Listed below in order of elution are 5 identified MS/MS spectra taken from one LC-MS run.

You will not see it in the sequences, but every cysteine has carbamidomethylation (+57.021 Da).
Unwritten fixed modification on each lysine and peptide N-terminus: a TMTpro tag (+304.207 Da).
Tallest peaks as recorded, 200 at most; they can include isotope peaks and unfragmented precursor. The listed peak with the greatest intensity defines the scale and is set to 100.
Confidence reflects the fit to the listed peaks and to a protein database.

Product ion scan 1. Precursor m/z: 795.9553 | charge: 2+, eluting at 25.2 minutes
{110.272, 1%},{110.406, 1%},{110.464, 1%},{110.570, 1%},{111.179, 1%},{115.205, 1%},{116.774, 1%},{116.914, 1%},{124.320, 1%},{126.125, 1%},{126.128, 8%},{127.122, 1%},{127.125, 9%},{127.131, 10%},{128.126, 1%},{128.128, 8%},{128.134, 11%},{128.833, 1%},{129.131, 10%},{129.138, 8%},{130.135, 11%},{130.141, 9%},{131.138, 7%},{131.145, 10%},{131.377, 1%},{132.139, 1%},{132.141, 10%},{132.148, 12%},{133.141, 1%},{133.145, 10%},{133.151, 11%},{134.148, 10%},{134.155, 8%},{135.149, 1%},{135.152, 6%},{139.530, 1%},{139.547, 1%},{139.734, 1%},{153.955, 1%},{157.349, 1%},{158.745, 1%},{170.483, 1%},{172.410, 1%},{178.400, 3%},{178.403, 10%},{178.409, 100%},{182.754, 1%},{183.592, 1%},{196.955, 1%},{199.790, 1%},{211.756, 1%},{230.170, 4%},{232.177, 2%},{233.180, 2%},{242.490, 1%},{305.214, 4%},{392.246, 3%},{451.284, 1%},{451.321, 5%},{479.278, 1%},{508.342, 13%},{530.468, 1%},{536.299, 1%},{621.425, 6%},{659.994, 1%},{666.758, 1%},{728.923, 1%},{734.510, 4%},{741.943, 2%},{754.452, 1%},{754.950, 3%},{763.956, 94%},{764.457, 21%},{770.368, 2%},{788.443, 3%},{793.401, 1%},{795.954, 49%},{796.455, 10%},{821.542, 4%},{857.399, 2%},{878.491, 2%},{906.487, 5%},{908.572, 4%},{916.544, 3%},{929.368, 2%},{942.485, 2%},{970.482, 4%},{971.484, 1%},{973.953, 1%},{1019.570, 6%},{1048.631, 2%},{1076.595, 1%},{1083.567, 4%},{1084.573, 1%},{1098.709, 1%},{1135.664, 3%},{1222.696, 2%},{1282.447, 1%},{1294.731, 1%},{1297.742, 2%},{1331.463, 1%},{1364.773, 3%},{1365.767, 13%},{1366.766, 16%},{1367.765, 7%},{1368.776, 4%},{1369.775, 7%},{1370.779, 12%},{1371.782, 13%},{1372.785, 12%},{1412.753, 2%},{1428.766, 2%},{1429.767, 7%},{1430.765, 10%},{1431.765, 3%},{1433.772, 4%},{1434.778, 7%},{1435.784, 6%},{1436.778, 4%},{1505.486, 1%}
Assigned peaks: y(1) = 451.321; y(2) = 508.342; y(3) = 621.425; y(4) = 734.510; y(5) = 821.542; y(6) = 908.572; b(1) = 392.246; b(2) = 479.278; b(3) = 536.299; b(5) = 770.368; b(6) = 857.399; b(7) = 970.482; b(8) = 1083.567; y(8)-CH4SO = 1048.631; y(9)-CH4SO = 1135.664; b(6)-CH4SO = 793.401; b(7)-CH4SO = 906.487; b(8)-CH4SO = 1019.570; b(9)-CH4SO = 1076.595; a(2) = 451.284; a(7) = 942.485; precursor-CH4SO²⁺ = 763.956; precursor²⁺ = 795.954; cleaved tag = 305.214; reporter ion = 126.125; reporter ion = 126.128; reporter ion = 127.122; reporter ion = 127.125; reporter ion = 127.131; reporter ion = 128.126; reporter ion = 128.128; reporter ion = 128.134; reporter ion = 129.131; reporter ion = 129.138; reporter ion = 130.135; reporter ion = 130.141; reporter ion = 131.138; reporter ion = 131.145; reporter ion = 132.139; reporter ion = 132.141; reporter ion = 132.148; reporter ion = 133.141; reporter ion = 133.145; reporter ion = 133.151; reporter ion = 134.148; reporter ion = 134.155; reporter ion = 135.149; reporter ion = 135.152; precursor-CH4SO²⁺ iso1 = 764.457; precursor²⁺ iso1 = 796.455; b(7) iso1 = 971.484; b(8) iso1 = 1084.573
Candidate: SSGM(ox)SSLLGK
Estimated probability: 0.90
Alternatives: none in contention
Modified residues: oxidation on M4
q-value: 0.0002
Stretches of unproven order: none

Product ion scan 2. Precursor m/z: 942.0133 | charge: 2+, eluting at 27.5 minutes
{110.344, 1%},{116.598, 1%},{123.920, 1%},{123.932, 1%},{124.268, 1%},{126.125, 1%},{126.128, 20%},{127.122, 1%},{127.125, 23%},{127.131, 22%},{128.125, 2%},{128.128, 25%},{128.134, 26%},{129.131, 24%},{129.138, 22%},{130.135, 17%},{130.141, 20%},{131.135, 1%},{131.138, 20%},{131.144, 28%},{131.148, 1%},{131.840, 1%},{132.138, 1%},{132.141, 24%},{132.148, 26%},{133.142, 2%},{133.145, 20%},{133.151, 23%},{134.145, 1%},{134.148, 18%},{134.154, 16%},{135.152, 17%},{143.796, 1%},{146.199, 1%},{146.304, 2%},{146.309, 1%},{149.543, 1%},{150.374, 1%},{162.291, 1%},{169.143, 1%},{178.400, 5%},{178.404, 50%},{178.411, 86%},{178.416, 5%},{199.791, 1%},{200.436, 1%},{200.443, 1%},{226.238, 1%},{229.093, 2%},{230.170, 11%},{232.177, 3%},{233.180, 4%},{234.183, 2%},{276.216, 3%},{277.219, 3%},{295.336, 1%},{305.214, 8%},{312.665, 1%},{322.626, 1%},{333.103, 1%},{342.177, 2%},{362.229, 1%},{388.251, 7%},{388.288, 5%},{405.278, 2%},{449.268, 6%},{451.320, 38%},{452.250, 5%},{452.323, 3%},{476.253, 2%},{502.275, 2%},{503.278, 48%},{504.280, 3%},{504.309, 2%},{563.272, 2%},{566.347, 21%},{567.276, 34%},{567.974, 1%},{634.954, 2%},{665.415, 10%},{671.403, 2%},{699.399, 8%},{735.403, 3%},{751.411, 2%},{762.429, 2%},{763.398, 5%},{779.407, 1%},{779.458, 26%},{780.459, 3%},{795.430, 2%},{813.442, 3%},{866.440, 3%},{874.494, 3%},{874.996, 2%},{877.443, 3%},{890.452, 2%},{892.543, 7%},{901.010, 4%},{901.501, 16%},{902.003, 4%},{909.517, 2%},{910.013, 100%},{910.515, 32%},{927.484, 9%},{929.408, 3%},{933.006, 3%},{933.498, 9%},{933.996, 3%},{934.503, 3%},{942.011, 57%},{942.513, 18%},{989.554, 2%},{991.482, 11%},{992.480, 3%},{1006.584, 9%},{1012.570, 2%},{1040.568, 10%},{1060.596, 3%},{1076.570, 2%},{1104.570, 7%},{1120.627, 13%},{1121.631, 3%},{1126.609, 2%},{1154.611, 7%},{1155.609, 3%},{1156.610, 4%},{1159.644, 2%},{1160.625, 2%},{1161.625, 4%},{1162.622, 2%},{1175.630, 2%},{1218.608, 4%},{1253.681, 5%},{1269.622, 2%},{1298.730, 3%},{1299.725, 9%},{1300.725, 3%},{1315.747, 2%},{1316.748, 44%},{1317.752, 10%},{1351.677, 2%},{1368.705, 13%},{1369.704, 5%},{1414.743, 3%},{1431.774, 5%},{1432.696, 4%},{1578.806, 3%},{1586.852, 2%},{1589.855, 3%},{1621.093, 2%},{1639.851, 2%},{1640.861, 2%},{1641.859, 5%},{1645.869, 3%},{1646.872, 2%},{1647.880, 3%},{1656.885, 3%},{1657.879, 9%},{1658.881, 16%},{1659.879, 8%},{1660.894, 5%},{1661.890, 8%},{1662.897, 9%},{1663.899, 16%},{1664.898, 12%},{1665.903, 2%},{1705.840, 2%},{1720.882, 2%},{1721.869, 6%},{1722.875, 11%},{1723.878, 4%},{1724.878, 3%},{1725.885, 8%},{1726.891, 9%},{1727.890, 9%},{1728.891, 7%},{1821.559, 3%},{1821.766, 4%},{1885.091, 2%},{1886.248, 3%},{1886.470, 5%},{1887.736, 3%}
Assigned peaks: y(1) = 451.320; y(2) = 566.347; y(3) = 665.415; y(4) = 779.458; y(5) = 892.543; y(6) = 1006.584; y(7) = 1120.627; y(9) = 1316.748; y(10) = 1431.774; b(1) = 452.250; b(2) = 567.276; b(4) = 763.398; b(5) = 877.443; b(6) = 991.482; b(7) = 1104.570; b(8) = 1218.608; b(10) = 1432.696; y(4)-NH3 = 762.429; y(6)-NH3 = 989.554; y(9)-H2O = 1298.730; y(9)-NH3 = 1299.725; y(10)-NH3 = 1414.743; b(2)-CH4SO = 503.278; b(4)-CH4SO = 699.399; b(5)-CH4SO = 813.442; b(6)-CH4SO = 927.484; b(7)-CH4SO = 1040.568; b(8)-CH4SO = 1154.611; b(9)-CH4SO = 1253.681; b(10)-CH4SO = 1368.705; a(4) = 735.403; a(7) = 1076.570; precursor-CH4SO²⁺ = 910.013; precursor-H2O²⁺ = 933.006; precursor-NH3²⁺ = 933.498; precursor²⁺ = 942.011; int(NNI) = 342.177; cleaved tag = 305.214; reporter ion = 126.125; reporter ion = 126.128; reporter ion = 127.122; reporter ion = 127.125; reporter ion = 127.131; reporter ion = 128.125; reporter ion = 128.128; reporter ion = 128.134; reporter ion = 129.131; reporter ion = 129.138; reporter ion = 130.135; reporter ion = 130.141; reporter ion = 131.135; reporter ion = 131.138; reporter ion = 131.144; reporter ion = 131.148; reporter ion = 132.138; reporter ion = 132.141; reporter ion = 132.148; reporter ion = 133.142; reporter ion = 133.145; reporter ion = 133.151; reporter ion = 134.145; reporter ion = 134.148; reporter ion = 134.154; reporter ion = 135.152; y(1) iso1 = 452.323; b(2)-CH4SO iso1 = 504.280; y(4) iso1 = 780.459; precursor-CH4SO²⁺ iso1 = 910.515; precursor-NH3²⁺ iso1 = 933.996; precursor-NH3²⁺ iso2 = 934.503; precursor²⁺ iso1 = 942.513; b(6) iso1 = 992.480; y(7) iso1 = 1121.631; b(8)-CH4SO iso1 = 1155.609; y(9)-NH3 iso1 = 1300.725; y(9) iso1 = 1317.752; b(10)-CH4SO iso1 = 1369.704
Candidate: M(ox)DPVNNINVDK
Estimated probability: 0.99
Alternatives: none in contention
Modified residues: oxidation on M1
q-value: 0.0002
Stretches of unproven order: P3-V4

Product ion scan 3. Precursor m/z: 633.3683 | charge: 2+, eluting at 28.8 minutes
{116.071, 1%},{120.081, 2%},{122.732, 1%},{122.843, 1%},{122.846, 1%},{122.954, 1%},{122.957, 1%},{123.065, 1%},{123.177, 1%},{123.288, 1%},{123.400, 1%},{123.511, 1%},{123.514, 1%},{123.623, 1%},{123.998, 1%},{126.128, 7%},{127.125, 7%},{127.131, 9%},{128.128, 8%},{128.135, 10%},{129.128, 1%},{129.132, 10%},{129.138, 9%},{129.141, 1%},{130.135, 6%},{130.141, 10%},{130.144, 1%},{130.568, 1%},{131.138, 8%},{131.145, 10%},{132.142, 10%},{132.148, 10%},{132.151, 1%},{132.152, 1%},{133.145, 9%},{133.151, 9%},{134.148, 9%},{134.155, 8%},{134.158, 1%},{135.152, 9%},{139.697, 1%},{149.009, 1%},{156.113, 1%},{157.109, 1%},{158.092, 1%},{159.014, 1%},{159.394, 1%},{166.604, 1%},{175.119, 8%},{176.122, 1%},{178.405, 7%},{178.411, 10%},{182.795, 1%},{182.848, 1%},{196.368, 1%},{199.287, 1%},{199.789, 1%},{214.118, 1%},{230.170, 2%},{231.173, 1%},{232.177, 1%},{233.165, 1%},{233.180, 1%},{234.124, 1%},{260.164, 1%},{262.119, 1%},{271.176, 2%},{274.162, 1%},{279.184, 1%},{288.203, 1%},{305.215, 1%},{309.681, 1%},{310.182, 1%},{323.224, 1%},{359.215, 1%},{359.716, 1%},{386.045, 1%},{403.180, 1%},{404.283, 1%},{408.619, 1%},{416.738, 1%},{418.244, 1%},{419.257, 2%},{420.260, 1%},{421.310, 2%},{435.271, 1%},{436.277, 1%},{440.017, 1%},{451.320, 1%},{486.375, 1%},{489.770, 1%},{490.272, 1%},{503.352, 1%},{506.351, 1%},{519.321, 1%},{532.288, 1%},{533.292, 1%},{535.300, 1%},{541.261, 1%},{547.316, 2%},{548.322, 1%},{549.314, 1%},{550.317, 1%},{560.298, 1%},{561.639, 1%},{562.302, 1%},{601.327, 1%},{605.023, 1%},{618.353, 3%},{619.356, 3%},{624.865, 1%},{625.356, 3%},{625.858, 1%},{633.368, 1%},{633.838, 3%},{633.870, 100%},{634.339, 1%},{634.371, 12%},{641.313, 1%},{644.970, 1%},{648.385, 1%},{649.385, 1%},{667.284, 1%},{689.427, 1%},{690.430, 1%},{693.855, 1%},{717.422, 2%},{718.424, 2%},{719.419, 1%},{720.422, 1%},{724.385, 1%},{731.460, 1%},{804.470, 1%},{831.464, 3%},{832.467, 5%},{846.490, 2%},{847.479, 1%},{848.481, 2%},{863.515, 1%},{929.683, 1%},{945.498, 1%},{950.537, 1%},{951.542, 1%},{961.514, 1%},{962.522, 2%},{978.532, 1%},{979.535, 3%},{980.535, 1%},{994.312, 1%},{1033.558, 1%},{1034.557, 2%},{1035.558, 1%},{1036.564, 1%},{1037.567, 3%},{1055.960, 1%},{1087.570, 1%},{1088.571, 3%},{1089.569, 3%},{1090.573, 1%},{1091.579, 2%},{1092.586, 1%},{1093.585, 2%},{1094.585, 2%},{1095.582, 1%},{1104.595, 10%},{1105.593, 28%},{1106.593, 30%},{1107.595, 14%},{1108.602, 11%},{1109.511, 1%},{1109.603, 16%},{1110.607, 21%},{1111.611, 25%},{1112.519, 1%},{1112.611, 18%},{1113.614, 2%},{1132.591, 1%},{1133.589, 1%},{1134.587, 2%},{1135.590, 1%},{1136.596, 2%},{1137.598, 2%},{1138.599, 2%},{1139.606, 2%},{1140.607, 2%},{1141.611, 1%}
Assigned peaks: y(1) = 175.119; y(2) = 288.203; y(3) = 435.271; y(4) = 549.314; y(5) = 648.385; y(7) = 847.479; b(1) = 419.257; b(2) = 547.316; b(3) = 618.353; b(4) = 717.422; b(5) = 831.464; b(6) = 978.532; y(1)-H2O = 157.109; y(1)-NH3 = 158.092; y(2)-NH3 = 271.176; y(3)-NH3 = 418.244; y(4)-NH3 = 532.288; b(3)-NH3 = 601.327; b(6)-NH3 = 961.514; a(2) = 519.321; a(4) = 689.427; a(6) = 950.537; precursor²⁺ = 633.368; immonium F = 120.081; cleaved tag = 305.215; reporter ion = 126.128; reporter ion = 127.125; reporter ion = 127.131; reporter ion = 128.128; reporter ion = 128.135; reporter ion = 129.128; reporter ion = 129.132; reporter ion = 129.138; reporter ion = 129.141; reporter ion = 130.135; reporter ion = 130.141; reporter ion = 130.144; reporter ion = 131.138; reporter ion = 131.145; reporter ion = 132.142; reporter ion = 132.148; reporter ion = 132.151; reporter ion = 132.152; reporter ion = 133.145; reporter ion = 133.151; reporter ion = 134.148; reporter ion = 134.155; reporter ion = 134.158; reporter ion = 135.152; y(1) iso1 = 176.122; b(1) iso1 = 420.260; y(3) iso1 = 436.277; b(2) iso1 = 548.322; a(4) iso1 = 690.430; b(4) iso1 = 718.424
Candidate: NQAVNFLR
Estimated probability: 0.90
Alternatives: none in contention
Modified residues: only the fixed ones
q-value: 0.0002
Stretches of unproven order: none

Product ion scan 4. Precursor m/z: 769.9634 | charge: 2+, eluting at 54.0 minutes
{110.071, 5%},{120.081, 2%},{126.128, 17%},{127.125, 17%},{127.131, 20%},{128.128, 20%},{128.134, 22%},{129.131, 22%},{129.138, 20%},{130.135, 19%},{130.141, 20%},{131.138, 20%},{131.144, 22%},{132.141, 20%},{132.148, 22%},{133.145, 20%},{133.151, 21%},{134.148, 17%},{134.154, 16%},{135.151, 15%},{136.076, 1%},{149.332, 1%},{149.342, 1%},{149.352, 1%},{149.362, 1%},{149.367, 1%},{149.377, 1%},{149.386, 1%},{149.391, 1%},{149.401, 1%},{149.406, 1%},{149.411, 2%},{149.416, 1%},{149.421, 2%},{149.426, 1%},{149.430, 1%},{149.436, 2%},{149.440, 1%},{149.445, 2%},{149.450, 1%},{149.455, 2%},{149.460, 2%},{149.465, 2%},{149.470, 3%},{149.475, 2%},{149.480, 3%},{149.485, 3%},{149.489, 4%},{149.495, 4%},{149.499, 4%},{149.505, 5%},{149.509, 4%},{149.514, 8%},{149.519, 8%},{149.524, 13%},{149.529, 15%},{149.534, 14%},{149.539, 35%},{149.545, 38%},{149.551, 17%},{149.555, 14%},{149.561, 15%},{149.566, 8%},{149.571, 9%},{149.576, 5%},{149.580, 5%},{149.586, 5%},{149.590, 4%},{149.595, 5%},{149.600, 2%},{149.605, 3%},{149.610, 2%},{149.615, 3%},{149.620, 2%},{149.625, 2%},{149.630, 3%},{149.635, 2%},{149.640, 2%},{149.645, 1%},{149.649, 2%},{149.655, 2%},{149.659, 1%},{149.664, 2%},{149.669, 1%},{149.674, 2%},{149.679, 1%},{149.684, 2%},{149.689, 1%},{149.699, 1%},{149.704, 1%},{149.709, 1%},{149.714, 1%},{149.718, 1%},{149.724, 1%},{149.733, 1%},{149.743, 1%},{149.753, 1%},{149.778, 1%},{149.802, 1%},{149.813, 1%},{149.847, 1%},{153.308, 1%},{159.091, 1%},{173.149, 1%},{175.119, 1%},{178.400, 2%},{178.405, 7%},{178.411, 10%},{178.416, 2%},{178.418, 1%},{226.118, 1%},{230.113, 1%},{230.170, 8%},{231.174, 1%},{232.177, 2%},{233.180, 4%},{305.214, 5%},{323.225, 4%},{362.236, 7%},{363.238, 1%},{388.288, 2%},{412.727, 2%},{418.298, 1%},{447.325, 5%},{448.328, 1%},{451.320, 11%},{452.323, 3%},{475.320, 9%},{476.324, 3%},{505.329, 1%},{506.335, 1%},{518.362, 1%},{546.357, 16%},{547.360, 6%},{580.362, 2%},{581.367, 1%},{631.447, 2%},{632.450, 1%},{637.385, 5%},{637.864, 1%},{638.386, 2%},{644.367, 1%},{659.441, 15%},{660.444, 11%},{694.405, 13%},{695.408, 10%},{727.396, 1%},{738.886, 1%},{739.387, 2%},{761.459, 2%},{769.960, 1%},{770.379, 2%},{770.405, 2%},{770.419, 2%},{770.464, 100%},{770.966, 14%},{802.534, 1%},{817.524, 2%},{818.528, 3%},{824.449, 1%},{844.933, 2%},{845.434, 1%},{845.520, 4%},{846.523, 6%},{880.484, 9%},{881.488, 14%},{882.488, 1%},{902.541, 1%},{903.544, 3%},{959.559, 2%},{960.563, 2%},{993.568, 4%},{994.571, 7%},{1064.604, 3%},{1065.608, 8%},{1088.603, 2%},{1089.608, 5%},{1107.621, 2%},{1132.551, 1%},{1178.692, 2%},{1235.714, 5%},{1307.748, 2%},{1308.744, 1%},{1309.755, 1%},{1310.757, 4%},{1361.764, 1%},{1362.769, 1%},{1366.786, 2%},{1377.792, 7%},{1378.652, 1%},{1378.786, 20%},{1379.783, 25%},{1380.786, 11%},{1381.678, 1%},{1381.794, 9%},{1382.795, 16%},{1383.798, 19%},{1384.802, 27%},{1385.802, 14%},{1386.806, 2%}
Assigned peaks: y(1) = 451.320; y(2) = 580.362; y(3) = 637.385; y(4) = 694.405; y(5) = 880.484; y(6) = 993.568; y(7) = 1064.604; b(1) = 362.236; b(2) = 475.320; b(3) = 546.357; b(4) = 659.441; b(5) = 845.520; b(6) = 902.541; b(7) = 959.559; b(8) = 1088.603; a(2) = 447.325; a(3) = 518.362; a(4) = 631.447; a(5) = 817.524; precursor²⁺ = 769.960; immonium W = 159.091; cleaved tag = 305.214; reporter ion = 126.128; reporter ion = 127.125; reporter ion = 127.131; reporter ion = 128.128; reporter ion = 128.134; reporter ion = 129.131; reporter ion = 129.138; reporter ion = 130.135; reporter ion = 130.141; reporter ion = 131.138; reporter ion = 131.144; reporter ion = 132.141; reporter ion = 132.148; reporter ion = 133.145; reporter ion = 133.151; reporter ion = 134.148; reporter ion = 134.154; reporter ion = 135.151; b(1) iso1 = 363.238; a(2) iso1 = 448.328; y(1) iso1 = 452.323; b(2) iso1 = 476.324; b(3) iso1 = 547.360; y(2) iso1 = 581.367; a(4) iso1 = 632.450; y(3) iso1 = 638.386; b(4) iso1 = 660.444; y(4) iso1 = 695.408; b(7) iso1 = 960.563
Candidate: GIALWGGEK
Estimated probability: 0.99
Alternatives: none in contention
Modified residues: only the fixed ones
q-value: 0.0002
Stretches of unproven order: none

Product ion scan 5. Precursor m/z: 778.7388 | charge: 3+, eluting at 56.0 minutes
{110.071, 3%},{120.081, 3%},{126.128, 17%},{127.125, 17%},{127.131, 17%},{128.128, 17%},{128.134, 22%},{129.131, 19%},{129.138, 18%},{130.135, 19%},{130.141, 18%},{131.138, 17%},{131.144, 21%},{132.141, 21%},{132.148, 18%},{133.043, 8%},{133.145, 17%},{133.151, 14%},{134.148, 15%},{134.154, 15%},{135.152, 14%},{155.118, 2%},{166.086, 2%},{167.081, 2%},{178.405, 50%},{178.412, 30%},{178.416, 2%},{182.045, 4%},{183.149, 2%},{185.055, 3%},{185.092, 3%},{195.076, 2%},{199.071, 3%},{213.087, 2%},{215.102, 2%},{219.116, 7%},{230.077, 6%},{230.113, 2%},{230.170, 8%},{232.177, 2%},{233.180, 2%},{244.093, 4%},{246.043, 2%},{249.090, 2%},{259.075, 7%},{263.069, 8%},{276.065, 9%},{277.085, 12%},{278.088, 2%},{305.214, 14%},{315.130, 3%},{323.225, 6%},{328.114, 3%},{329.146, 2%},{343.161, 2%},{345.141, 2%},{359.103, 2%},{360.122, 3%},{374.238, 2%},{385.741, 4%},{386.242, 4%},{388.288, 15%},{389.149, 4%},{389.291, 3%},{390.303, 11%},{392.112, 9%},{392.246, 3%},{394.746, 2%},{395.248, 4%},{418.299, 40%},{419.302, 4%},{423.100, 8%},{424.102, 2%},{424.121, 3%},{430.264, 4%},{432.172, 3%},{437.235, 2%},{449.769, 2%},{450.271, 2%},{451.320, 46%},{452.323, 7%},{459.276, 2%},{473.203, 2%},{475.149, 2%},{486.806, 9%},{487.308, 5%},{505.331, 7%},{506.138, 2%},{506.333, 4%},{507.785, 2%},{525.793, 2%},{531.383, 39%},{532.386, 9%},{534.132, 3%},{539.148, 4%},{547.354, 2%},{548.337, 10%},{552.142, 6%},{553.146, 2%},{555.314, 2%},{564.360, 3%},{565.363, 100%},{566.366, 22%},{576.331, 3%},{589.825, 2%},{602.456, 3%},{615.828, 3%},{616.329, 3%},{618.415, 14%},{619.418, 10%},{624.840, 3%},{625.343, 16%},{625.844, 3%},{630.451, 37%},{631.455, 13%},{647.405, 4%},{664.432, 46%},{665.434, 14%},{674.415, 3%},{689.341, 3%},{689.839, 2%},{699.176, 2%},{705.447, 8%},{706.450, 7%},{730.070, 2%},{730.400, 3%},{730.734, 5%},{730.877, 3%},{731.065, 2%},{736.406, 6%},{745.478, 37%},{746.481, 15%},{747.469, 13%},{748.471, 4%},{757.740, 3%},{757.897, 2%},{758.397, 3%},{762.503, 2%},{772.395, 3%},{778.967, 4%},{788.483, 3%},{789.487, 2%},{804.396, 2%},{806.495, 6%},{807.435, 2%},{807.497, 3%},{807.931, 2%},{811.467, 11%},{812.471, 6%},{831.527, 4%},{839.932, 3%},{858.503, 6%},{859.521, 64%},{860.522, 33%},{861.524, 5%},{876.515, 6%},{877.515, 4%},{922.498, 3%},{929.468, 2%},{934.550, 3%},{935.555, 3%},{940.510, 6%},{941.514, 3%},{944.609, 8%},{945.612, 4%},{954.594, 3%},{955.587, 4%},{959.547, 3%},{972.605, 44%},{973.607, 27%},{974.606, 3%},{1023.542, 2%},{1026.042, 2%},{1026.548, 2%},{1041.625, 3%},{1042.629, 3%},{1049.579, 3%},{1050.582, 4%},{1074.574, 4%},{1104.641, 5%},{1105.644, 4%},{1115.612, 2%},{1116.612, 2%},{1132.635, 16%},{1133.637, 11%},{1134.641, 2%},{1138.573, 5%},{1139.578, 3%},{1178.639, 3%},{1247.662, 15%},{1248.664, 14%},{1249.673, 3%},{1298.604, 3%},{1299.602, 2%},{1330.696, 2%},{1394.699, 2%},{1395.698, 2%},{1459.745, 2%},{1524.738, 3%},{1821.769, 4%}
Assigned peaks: y(1) = 451.320; y(2) = 565.363; y(3) = 664.432; y(4) = 811.467; y(5) = 940.510; b(1) = 418.299; b(2) = 531.383; b(3) = 630.451; b(4) = 745.478; b(5) = 859.521; b(6) = 972.605; b(7) = 1132.635; b(8) = 1247.662; b(9) = 1394.699; y(2)-H2O = 547.354; y(2)-NH3 = 548.337; y(3)-NH3 = 647.405; y(4)-CH4SO = 747.469; y(5)-CH4SO = 876.515; y(5)-H2O = 922.498; y(6)-CH4SO = 1023.542; y(7)-CH4SO = 1138.573; y(8)-CH4SO = 1298.604; b(6)-H2O = 954.594; b(6)-NH3 = 955.587; b(7)-NH3 = 1115.612; b(9)-CH4SO = 1330.696; b(10)-CH4SO = 1459.745; a(1) = 390.303; a(3) = 602.456; a(5) = 831.527; a(6) = 944.609; a(7) = 1104.641; int(VD) = 215.102; int(DN) = 230.077; int(M(ox)E-CO) = 249.090; int(M(ox)E-H2O) = 259.075; int(DM(ox)) = 263.069; int(CD) = 276.065; int(M(ox)E) = 277.085; int(VDN) = 329.146; int(DNL) = 343.161; int(LCD) = 389.149; int(DM(ox)E) = 392.112; int(CDM(ox)) = 423.100; int(M(ox)EM(ox)) = 424.121; int(DM(ox)EM(ox)) = 539.148; int(CDM(ox)E) = 552.142; immonium C(cam) = 133.043; cleaved tag = 305.214; reporter ion = 126.128; reporter ion = 127.125; reporter ion = 127.131; reporter ion = 128.128; reporter ion = 128.134; reporter ion = 129.131; reporter ion = 129.138; reporter ion = 130.135; reporter ion = 130.141; reporter ion = 131.138; reporter ion = 131.144; reporter ion = 132.141; reporter ion = 132.148; reporter ion = 133.145; reporter ion = 133.151; reporter ion = 134.148; reporter ion = 134.154; reporter ion = 135.152; int(M(ox)E) iso1 = 278.088; b(1) iso1 = 419.302; int(CDM(ox)) iso1 = 424.102; y(1) iso1 = 452.323; b(2) iso1 = 532.386; int(CDM(ox)E) iso1 = 553.146; y(2) iso1 = 566.366; b(3) iso1 = 631.455; y(3) iso1 = 665.434; b(4) iso1 = 746.481; y(4)-CH4SO iso1 = 748.471; y(4) iso1 = 812.471; b(5) iso1 = 860.522; b(5) iso2 = 861.524; y(5)-CH4SO iso1 = 877.515; y(5) iso1 = 941.514; a(6) iso1 = 945.612; b(6) iso1 = 973.607; b(6) iso2 = 974.606; a(7) iso1 = 1105.644; b(7)-NH3 iso1 = 1116.612; b(7) iso1 = 1133.637; b(7) iso2 = 1134.641; y(7)-CH4SO iso1 = 1139.578; b(8) iso1 = 1248.664; b(8) iso2 = 1249.673; y(8)-CH4SO iso1 = 1299.602; b(9) iso1 = 1395.698
Candidate: ILVDNLCDM(ox)EM(ox)VNK
Estimated probability: 0.99
Alternatives: none in contention
Modified residues: oxidation on M9 and oxidation on M11
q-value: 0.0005
Stretches of unproven order: none

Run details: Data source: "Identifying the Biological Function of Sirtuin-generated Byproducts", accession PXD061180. The sample analysed here came from Homo sapiens. Cleaved with trypsin. Fragmentation was carried out by HCD, with Orbitrap Fusion Lumos as the instrument.